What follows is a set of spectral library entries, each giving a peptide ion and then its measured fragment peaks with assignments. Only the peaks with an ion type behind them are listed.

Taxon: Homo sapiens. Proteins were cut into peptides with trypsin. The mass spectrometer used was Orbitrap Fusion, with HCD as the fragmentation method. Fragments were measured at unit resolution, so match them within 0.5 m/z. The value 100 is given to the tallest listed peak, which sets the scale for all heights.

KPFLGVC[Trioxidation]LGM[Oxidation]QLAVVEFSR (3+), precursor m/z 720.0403
-----
175.1 8.0 = y1
373.2 8.8 = b3
409.2 17.9 = y3
486.3 18.1 = b4
538.3 31.9 = y4
539.3 9.2 = y4 iso1
637.4 57.3 = y5
638.4 23.8 = y5 iso1
642.4 44.3 = b6
643.4 19.4 = b6 iso1
736.5 66.6 = y6
737.4 31.8 = y6 iso1
793.4 9.4 = b7
807.5 100.0 = y7
906.5 32.0 = b8
907.5 17.4 = b8 iso1
920.5 19.4 = y8
921.6 13.7 = y8 iso1
1048.6 12.8 = y9
1238.6 9.3 = b11
1239.6 9.0 = b11 iso1
-----
Estimated confidence: good

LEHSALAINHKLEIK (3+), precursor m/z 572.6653
-----
129.1 23.5 = y1-H2O
147.1 27.4 = y1
215.2 19.3 = a2
225.2 11.2 = b2-H2O
243.1 14.1 = b2
260.2 38.9 = y2
380.2 20.2 = b3
384.5 10.5 = y6^2
441.3 9.8 = y7^2
492.2 100.0 = y13^3
534.9 17.4 = b10-H2O^2 or y14^3
566.9 33.3 = precursor-H2O^3
608.0 29.4 = b11^2
625.5 15.7 = y11^2
630.4 17.4 = y5
655.6 15.3 = b12-H2O^2
664.5 22.3 = b12^2
669.1 48.6 = y12^2
722.4 24.0 = b7
728.8 30.0 = b13^2
737.6 36.3 = y13^2
767.5 14.6 = y6
802.1 6.8 = y14^2
835.4 7.7 = b8
881.5 19.4 = y7
882.5 9.3 = y7 iso1
994.6 7.1 = y8
1065.7 7.1 = y9
-----
Estimated confidence: firm